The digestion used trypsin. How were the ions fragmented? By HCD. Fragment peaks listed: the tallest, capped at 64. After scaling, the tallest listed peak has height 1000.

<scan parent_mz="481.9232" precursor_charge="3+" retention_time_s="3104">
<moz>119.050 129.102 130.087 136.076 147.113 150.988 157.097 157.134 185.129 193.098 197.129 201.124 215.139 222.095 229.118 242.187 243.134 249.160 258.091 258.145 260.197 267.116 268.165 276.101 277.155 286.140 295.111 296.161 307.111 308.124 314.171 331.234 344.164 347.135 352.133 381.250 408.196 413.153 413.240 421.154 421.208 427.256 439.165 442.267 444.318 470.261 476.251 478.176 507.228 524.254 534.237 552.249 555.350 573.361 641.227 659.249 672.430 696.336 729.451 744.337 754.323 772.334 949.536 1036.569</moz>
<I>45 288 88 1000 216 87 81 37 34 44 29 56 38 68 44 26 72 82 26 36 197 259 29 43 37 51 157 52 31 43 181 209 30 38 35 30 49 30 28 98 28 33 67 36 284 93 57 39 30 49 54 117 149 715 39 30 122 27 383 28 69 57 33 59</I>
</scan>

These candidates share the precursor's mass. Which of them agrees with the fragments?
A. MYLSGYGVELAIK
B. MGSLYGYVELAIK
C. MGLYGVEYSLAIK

A, which is MYLSGYGVELAIK. b and y ions that find a matching peak: 13 for A, 9 for B and 4 for C.

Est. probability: 0.99
Peaks accounted for: y1 = 147.11, y2 = 260.20, y3 = 331.23, y4 = 444.32, y5 = 573.36, y6 = 672.43, y7 = 729.45, y9 = 949.54, y10 = 1036.57, b2 = 295.11, b3 = 408.20, b5 = 552.25, b7 = 772.33, y1-H2O = 129.10, y1-NH3 = 130.09, y2-H2O = 242.19, y5-H2O = 555.35, b5-H2O = 534.24, b7-H2O = 754.32, a2 = 267.12, a5 = 524.25, a7 = 744.34, parent-NH3 3+ = 476.25, internal GV = 157.10, internal LA-CO = 157.13, internal LA = 185.13, internal LS = 201.12, internal EL-CO = 215.14, internal VE = 229.12, internal EL = 243.13, internal YL-CO = 249.16, internal LSG = 258.15, internal YL = 277.16, internal GVE = 286.14, internal ELA-H2O = 296.16, internal SGY = 308.12, internal ELA = 314.17, internal VELA = 413.24, internal YLSG = 421.21, internal ELAI = 427.26, imm(Y) = 136.08